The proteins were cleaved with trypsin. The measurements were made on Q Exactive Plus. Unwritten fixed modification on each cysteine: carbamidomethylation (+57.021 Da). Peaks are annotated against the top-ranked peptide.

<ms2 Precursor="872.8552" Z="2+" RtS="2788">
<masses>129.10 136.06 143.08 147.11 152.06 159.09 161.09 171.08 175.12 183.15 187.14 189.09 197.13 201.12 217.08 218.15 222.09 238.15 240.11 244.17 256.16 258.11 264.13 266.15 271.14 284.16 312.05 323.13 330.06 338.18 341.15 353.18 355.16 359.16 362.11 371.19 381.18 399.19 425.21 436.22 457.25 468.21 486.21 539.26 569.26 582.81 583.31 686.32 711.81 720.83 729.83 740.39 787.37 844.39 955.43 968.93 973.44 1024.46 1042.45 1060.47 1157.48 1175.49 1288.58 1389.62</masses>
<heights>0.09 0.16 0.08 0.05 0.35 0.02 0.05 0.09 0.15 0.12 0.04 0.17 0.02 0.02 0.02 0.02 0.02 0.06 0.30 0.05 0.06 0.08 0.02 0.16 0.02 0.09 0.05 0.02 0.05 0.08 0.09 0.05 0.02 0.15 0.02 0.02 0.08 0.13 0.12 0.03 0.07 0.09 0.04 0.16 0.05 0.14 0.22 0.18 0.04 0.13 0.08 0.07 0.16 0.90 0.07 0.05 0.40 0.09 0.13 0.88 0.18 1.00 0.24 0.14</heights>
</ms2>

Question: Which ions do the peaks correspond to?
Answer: 161.09 is a2, 171.08 is b2-H2O, 175.12 is y1, 189.09 is b2, 217.08 is internal SE, 258.11 is b3-H3PO4, 338.18 is y2, 359.16 is b4-H3PO4, 425.21 is y3, 539.26 is y4, 686.32 is y5, 729.83 is y13-H3PO4 2+, 787.37 is y6, 844.39 is y7, 955.43 is y8-H2O, 973.44 is y8, 1042.45 is y9-H2O, 1060.47 is y9, 1157.48 is y10-H2O, 1175.49 is y10, 1288.58 is y11, 1389.62 is y12

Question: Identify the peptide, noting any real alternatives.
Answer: TSS(+79.97)TLDSEGTFNSYR (0.90); alternatively TSST(+79.97)LDSEGTFNSYR (0.05)
The site of the modification is ambiguous.

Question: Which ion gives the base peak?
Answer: The ion y10 gives the peak at m/z 1175.49; it corresponds to the last 10 residues (DSEGTFNSYR), charge 1+.